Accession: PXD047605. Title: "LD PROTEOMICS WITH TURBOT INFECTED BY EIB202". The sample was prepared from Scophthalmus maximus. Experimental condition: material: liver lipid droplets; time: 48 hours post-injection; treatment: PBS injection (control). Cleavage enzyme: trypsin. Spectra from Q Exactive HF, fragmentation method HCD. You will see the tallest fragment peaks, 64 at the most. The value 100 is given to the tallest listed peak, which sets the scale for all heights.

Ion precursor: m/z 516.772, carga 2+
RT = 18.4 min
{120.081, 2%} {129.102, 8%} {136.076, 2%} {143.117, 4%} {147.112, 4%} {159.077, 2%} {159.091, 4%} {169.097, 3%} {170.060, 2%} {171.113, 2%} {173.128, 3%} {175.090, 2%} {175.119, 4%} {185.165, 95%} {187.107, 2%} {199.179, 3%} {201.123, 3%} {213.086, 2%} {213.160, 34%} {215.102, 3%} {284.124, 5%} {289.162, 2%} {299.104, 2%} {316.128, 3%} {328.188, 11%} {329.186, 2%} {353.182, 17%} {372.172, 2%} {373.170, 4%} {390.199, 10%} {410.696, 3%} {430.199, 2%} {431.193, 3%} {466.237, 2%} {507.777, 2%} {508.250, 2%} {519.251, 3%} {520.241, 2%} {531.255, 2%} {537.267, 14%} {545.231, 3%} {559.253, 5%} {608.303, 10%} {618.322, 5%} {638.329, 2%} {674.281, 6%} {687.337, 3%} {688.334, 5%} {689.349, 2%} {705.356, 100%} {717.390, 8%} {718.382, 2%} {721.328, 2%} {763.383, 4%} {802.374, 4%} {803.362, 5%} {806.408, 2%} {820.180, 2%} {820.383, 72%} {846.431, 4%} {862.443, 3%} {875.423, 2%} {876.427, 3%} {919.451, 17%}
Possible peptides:
1. IVDPAFNEK: confident, 99%
PTMs: none
Elemental formula: C47H73N11O15
Theoretical neutral mass: 1031.5288 Da
Matched intensity: 81%
Backbone bonds with an ion: 7 of 8
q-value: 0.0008
Specificity: one end was not made by the enzyme
Annotated peaks:
147.112	y1
390.199	y3
537.267	y4
608.303	y5
705.356	y6
353.182	y6²⁺
820.383	y7
410.696	y7²⁺
919.451	y8
213.160	b2
328.188	b3
129.102	y1-H2O
373.170	y3-NH3
519.251	y4-H2O
520.241	y4-NH3
688.334	y6-NH3
802.374	y7-H2O
803.362	y7-NH3
185.165	a2
169.097	int PA
187.107	int VD-CO
213.086	int DP
215.102	int VD
284.124	int DPA
431.193	int DPAF
559.253	int PAFNE
120.081	immonium F